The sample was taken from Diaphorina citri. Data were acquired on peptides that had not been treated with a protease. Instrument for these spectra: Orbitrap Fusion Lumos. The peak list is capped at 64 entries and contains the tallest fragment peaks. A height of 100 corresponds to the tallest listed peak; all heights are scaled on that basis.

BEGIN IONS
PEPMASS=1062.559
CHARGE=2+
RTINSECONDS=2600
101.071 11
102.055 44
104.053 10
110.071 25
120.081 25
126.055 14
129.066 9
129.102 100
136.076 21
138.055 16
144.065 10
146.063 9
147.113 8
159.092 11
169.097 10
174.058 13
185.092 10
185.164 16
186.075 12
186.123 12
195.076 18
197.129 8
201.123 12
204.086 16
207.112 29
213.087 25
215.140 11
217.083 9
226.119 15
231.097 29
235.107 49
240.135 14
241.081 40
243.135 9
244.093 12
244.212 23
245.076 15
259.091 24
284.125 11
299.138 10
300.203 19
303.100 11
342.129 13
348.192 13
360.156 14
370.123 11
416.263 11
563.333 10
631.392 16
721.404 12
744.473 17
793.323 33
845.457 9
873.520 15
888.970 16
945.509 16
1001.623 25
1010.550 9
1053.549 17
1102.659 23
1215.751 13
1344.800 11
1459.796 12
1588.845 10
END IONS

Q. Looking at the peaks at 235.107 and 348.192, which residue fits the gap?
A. Gap: 113.085 | Match: leucine or isoleucine (L/I) | Residue mass: 113.084

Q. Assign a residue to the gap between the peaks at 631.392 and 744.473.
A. They sit 113.081 apart, and that matches leucine or isoleucine (L/I) (residue mass 113.084).

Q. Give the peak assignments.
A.
  631.392 y6
  744.473 y7
  873.520 y8
  1001.623 y9
  1102.659 y10
  1215.751 y11
  1344.800 y12
  1459.796 y13
  1588.845 y14
  845.457 y15++
  888.970 y16++
  945.509 y17++
  235.107 b2
  348.192 b3
  721.404 y13-H2O++
  1010.550 y18-NH3++
  207.112 a2
  1053.549 precursor-H2O++
  102.055 E immonium
  120.081 F immonium

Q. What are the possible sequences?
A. SFISTEDELTKELGALRKS
Certainty: 0.99

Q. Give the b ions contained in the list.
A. b2 and b3.

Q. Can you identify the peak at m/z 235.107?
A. mz=235.107; ion=b2; description=the first 2 residues (SF), charge 1+

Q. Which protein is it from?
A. Uncharacterized protein LOC103513684 (LOC103513684, A0A1S3D8Q3), residues 360 to 378.

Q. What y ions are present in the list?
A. y6, y7, y8, y9, y10, y11, y12, y13, y14, y15, y16 and y17.